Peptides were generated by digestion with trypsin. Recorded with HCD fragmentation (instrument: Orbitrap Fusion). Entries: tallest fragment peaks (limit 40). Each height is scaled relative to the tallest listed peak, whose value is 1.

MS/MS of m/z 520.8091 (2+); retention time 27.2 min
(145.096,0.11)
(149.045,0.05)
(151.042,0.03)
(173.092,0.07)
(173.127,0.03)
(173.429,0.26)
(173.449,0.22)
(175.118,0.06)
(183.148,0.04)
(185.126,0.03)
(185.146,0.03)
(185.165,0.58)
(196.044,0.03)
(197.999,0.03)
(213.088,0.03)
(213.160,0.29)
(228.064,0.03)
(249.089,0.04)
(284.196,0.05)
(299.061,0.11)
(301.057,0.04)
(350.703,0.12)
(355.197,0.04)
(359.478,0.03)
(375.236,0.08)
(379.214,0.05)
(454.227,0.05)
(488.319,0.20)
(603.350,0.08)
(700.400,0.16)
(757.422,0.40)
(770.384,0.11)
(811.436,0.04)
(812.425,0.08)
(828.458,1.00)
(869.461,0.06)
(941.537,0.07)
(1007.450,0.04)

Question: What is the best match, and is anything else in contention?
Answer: VLAGPDIISR (prob. 99%)

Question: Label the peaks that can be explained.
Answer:
  175.118 y1
  185.165 a2
  213.088 int. PD
  213.160 b2
  284.196 b3
  350.703 y6²⁺
  375.236 y3
  379.214 y7²⁺
  488.319 y4
  603.350 y5
  700.400 y6
  757.422 y7
  811.436 y8-NH3
  828.458 y8
  941.537 y9

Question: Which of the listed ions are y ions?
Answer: y1, y3, y4, y5, y6, y7, y8 and y9.

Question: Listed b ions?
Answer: b2 and b3.

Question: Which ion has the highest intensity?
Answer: The annotation at m/z 828.458 is y8, which stands for the last 8 residues (AGPDIISR), charge 1+.

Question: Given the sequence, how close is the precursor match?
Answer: The mass error is +1.0 ppm, as the calculated m/z is 520.8086.